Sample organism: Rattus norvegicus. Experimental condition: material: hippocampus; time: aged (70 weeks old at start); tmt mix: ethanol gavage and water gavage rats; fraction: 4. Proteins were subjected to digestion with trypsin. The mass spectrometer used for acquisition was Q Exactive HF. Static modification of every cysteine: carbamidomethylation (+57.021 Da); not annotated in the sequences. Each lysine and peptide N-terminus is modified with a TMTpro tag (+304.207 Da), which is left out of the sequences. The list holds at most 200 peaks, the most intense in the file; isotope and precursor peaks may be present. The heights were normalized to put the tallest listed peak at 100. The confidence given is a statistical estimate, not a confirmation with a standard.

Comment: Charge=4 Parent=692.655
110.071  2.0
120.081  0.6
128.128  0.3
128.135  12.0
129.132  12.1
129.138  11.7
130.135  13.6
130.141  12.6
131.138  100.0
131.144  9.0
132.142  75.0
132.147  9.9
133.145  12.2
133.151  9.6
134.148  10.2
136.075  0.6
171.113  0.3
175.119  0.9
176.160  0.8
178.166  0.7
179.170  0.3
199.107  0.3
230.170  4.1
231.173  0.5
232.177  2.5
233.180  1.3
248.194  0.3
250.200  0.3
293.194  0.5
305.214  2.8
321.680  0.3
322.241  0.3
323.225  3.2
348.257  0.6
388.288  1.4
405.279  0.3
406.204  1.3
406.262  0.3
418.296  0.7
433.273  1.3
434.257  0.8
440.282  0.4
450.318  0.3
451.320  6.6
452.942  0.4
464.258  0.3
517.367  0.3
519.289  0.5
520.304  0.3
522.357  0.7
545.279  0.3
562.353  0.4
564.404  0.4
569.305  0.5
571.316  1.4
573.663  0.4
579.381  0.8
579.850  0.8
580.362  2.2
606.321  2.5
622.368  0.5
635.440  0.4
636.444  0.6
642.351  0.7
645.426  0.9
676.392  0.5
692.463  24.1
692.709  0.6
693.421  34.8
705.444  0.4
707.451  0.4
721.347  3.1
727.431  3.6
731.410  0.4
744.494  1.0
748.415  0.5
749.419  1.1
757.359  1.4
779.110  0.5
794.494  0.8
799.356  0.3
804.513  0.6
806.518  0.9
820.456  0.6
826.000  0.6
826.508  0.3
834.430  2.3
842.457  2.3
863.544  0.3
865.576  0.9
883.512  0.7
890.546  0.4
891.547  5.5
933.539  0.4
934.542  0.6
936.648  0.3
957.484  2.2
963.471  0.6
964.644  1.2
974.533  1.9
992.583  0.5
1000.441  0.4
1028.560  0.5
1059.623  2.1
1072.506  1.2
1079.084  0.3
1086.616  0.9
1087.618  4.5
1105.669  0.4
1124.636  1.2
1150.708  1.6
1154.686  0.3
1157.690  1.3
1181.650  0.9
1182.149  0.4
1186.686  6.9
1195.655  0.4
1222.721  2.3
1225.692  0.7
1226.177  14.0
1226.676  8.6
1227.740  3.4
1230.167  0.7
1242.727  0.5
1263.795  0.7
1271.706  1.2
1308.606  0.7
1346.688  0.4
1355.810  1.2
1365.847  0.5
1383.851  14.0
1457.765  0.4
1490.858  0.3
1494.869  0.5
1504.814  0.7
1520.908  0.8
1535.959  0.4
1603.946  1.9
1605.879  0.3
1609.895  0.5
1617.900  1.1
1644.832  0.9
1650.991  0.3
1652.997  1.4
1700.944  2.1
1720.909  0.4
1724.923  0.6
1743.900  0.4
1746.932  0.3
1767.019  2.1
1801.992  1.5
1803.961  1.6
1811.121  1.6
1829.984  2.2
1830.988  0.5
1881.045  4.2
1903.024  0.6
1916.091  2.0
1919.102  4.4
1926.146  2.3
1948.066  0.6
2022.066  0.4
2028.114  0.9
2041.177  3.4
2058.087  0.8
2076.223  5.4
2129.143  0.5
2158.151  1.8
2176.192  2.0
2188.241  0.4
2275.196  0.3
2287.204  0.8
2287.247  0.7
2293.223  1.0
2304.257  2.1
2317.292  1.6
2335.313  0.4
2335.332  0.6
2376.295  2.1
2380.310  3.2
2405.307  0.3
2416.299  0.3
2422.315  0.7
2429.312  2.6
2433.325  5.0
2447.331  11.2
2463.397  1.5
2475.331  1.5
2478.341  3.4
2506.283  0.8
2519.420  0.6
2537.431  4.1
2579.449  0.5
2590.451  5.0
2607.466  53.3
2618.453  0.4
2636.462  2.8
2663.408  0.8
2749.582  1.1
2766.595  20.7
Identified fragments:
y1 +K: 451.32
y2 +E: 580.36
y3 +F: 727.43
y4 +D: 842.46
y5 +D: 957.48
y6 +D: 1072.51
y7 +K: 1504.81
y8 +L: 1617.90
y9 +E: 1746.93
y10 +G: 1803.96
y11 +V: 1903.02
y12 +K: 2335.33
y12^3+: 779.11
b1 +Q: 433.27
b2 +K: 865.58
b3 +V: 964.64
b5 +GE: 1150.71
b6 +L: 1263.80
b8 +KD: 1811.12
b9 +D: 1926.15
b10 +D: 2041.18
b11 +F: 2188.24
b12 +E: 2317.29
y2-H2O: 562.35
a1: 405.28
a3: 936.65
immonium F: 120.08
cleaved tag: 305.21
reporter ion: 128.13
reporter ion: 128.14
reporter ion: 129.13
reporter ion: 129.14
reporter ion: 130.14
reporter ion: 130.14
reporter ion: 131.14
reporter ion: 131.14
reporter ion: 132.14
reporter ion: 132.15
reporter ion: 133.15
reporter ion: 133.15
reporter ion: 134.15
Best hit: QKVGELKDDDFEK
Estimated confidence: 90%
Molecular formula: C99[13C]28H207N21[15N]8O37
Calculated mass: 2766.5910 Da
Neutral mass: 2766.591 Da